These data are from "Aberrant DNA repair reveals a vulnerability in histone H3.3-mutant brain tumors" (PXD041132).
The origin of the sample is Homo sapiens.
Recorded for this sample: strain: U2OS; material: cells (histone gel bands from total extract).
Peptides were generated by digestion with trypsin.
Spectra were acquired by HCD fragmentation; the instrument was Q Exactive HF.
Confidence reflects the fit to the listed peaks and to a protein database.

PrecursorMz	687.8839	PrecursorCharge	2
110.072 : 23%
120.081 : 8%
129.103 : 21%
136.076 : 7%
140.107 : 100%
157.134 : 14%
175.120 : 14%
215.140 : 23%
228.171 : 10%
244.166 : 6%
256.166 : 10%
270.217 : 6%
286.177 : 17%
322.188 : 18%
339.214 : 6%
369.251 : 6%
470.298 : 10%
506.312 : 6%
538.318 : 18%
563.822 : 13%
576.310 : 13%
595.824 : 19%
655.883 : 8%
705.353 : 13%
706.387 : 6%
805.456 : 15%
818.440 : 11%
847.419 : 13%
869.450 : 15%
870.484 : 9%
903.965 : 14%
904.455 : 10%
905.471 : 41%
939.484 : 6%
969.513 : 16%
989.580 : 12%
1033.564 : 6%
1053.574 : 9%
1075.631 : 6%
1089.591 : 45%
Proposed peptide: TK[Propionyl]K[Propionyl]SLESINSR - 90%
Chemical formula: C58H103N17O21
Precursor mass error: +1.3 ppm
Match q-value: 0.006
From protein: Large ribosomal subunit protein eL30 (RPL30, P62888)
Species: Homo sapiens
Observed mass: 1373.753 Da
Residues the ladder does not order: T1-K2, S7-S10
Fragment assignments: 175.12 is y1 +R | 576.31 is y5 | 705.35 is y6 +E | 818.44 is y7 +L | 905.47 is y8 +S | 1089.59 is y9 +K[Propionyl] | 286.18 is b2 +TK[Propionyl] | 470.30 is b3 +K[Propionyl]